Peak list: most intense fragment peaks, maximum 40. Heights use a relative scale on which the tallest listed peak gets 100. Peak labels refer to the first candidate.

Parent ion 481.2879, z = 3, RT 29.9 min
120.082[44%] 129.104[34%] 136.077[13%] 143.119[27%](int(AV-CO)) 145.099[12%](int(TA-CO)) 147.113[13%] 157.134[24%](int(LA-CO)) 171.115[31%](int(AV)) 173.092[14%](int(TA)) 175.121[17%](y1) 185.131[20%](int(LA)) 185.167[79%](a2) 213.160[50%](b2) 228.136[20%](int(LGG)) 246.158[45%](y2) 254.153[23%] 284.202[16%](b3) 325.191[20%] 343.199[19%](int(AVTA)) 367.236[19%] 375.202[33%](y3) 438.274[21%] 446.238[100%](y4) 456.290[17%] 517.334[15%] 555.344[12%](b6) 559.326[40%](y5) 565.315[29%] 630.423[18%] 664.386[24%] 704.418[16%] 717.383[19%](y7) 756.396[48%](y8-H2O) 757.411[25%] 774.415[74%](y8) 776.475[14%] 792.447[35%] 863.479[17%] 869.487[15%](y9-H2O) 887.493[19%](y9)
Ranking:
1. VLAVTALGGTLAEAR - 0.99
Mods: none
Chemical formula: C63H112N18O20
Theoretical neutral mass: 1440.8300 Da
Error: +8.2 ppm
Cleavages seen: 10 of 14
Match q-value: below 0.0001
From protein: Phosphoribosylamine--glycine ligase (purD, A0A8S0WN31)
Residues: 378-392
Organism: Acididesulfobacillus acetoxydans
Measured neutral mass: 1440.842 Da
Order not shown by the fragments: V1-L2, V4-A6, G9-T10

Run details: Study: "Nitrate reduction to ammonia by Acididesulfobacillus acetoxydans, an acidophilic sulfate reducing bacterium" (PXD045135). Taxonomy: Acididesulfobacillus acetoxydans. The digesting enzyme was trypsin. Data were collected with HCD fragmentation on Orbitrap Exploris 480.